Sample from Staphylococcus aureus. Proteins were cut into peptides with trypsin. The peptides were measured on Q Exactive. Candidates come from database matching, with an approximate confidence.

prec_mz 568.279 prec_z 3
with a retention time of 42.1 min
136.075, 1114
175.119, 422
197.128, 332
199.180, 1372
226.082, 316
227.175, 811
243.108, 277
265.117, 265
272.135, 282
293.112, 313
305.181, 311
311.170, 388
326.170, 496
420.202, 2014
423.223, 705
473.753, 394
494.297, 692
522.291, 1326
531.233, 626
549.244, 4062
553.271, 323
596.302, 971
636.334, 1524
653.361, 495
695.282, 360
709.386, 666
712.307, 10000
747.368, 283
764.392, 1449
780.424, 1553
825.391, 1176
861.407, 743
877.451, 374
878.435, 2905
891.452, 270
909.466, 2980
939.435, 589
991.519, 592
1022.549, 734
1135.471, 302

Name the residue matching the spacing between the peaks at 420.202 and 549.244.
With a residue mass of 129.043, glutamate (E) matches the gap of 129.042.

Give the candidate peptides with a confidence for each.
VPEPVNQNIYEMNR
How sure: 95%

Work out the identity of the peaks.
175.119 (y1), 420.202 (y3), 549.244 (y4), 712.307 (y5), 825.391 (y6), 939.435 (y7), 197.128 (b2), 326.170 (b3), 423.223 (b4), 522.291 (b5), 636.334 (b6), 764.392 (b7), 878.435 (b8), 991.519 (b9), 272.135 (y2-NH3), 531.233 (y4-H2O), 695.282 (y5-NH3), 747.368 (b7-NH3), 861.407 (b8-NH3), 494.297 (a5), 243.108 (int. NQ), 265.117 (int. YE-CO), 293.112 (int. YE), 311.170 (int. PVN), 553.271 (int. PVNQN), 136.075 (immonium Y)

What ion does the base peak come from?
The peak at m/z 712.307 belongs to y5, i.e. the last 5 residues (YEMNR), charge 1+.

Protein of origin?
Glutamine synthetase (glnA, P0A040), residues 366 to 379; the same sequence is also encoded elsewhere (other genes: 3).

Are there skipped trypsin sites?
There are none.

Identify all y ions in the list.
y1, y3, y4, y5, y6 and y7.